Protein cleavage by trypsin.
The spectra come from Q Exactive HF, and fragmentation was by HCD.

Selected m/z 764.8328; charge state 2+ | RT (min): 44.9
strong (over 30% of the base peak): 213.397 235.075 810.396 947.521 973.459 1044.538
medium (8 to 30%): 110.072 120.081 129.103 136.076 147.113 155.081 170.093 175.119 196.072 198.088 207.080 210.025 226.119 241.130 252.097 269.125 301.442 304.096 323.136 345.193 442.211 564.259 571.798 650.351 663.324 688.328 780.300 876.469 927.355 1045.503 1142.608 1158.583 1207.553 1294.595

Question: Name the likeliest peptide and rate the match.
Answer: M(+15.99)SSYAYFVQTC(+57.02)R, almost certain

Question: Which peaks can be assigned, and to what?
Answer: 120.081 [imm. F], 136.076 [imm. Y], 175.119 [y1], 207.080 [a2], 235.075 [b2], 304.096 [b3-H2O], 564.259 [y4], 663.324 [y5], 810.396 [y6], 973.459 [y7], 1207.553 [y9], 1294.595 [y10]

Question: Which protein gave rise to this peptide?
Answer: High mobility group box 1a (hmgb1a, Q6NX86), residues 12 to 23; it is shared, with other genes numbering 1.